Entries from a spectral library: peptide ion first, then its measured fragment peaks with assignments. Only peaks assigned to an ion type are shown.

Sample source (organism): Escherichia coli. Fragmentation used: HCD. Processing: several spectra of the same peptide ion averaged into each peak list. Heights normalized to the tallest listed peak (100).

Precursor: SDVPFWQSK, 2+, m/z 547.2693
BEGIN PEAKS
84.045|11% Imm-Q-NH3
84.081|15% Imm-K-NH3
88.040|6% Imm-D
101.072|19% Imm-Q
120.081|35% Imm-F
129.103|30% y1-H2O
130.087|9% y1-NH3
147.113|20% y1
159.092|11% Imm-W
169.134|6% internal-VP-CO
175.072|17% a2
197.129|6% internal-VP
203.066|61% b2
217.134|29% internal-PF-CO
234.145|13% y2
245.129|25% internal-PF
274.140|5% a3
302.136|11% b3
315.145|9% internal-WQ
344.194|8% y3-H2O
345.177|9% y3-NH3
362.204|13% y3
396.706|55% y6++
431.208|12% internal-PFW
559.268|15% internal-PFWQ
646.300|6% internal-PFWQS
695.350|30% y5
774.394|4% y6-H2O
792.405|100% y6
891.469|5% y7
END PEAKS
Match confidence: 0.99

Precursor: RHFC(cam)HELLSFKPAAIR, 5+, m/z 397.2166
BEGIN PEAKS
157.109|11% y1-H2O
158.092|8% y1-NH3
175.118|49% y1
264.168|10% y5++
359.239|24% y3
369.667|9% b5++
430.275|17% y4
434.186|33% b6++
441.234|14% b3
527.329|100% y5
601.263|31% b4
738.326|12% b5
END PEAKS
Match confidence: 0.99

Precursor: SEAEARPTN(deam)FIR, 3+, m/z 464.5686
BEGIN PEAKS
102.055|17% Imm-E
120.081|32% Imm-F
158.092|6% y1-NH3
175.119|46% y1
189.087|60% a2
217.082|34% b2
435.272|25% y3
488.273|41% y8++
543.786|5% y9-H2O++
552.795|22% y9++
588.313|100% y10++
643.829|7% y11-H2O++
652.835|8% y11++
741.351|13% b7
748.402|11% y6
END PEAKS
Match confidence: 0.99

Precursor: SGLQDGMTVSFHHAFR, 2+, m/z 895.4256
BEGIN PEAKS
175.120|35% y1
242.151|14% internal-LQ
244.094|17% internal-QD
258.146|32% b3
299.172|5% internal-GLQ
301.115|6% internal-QDG
322.189|20% y2
357.177|7% internal-LQD
386.204|12% b4
393.226|40% y3
483.221|6% b5-H2O
501.232|14% b5
530.286|62% y4
540.243|9% b6-H2O
551.284|7% y9++
558.251|6% b6
645.317|31% y11++
667.345|44% y5
689.293|7% b7
702.828|10% y12++
757.853|12% y13-H2O++
758.349|27% y13-NH3++
766.859|16% y13++
772.330|9% b8-H2O
790.340|5% b8
814.414|31% y6
823.401|8% y14++
871.399|7% b9-H2O
886.425|24% precursor-H2O++
886.925|31% precursor-H2O++ iso1
901.446|100% y7
1000.516|51% y8
1101.563|89% y9
1232.604|26% y10
1260.571|12% b12
1289.629|66% y11
1369.631|5% a13
1387.628|7% y12-NH3
1397.626|9% b13
1404.655|66% y12
1515.679|7% y13-NH3
1532.709|11% y13
END PEAKS
Match confidence: 0.99

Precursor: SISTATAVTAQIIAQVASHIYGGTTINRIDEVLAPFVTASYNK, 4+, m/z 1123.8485
BEGIN PEAKS
371.194|33% b4-H2O
424.221|50% y3
442.232|38% b5-H2O
460.243|13% b5
511.254|23% y4
543.281|20% b6-H2O
582.291|19% y5
614.318|36% b7-H2O
632.330|15% b7
683.338|33% y6
713.387|20% b8-H2O
1026.530|100% y9
1079.569|27% y10-H2O
1097.570|34% y10
1116.933|22% y31+++
1154.638|27% y32+++
1183.633|25% y22++
1197.314|23% y33+++
1210.651|20% y11
1265.163|33% y23++
1287.691|57% y36+++
1311.373|34% y37+++
1321.703|20% y24++
1345.053|41% y38+++
1368.728|29% y39+++
1390.242|18% y25++
1433.756|26% y26++
1438.765|24% y13
1469.275|49% y27++
1518.806|23% y28++
1582.830|24% y29++
1618.348|38% y30++
1674.881|35% y31++
END PEAKS
Match confidence: 0.99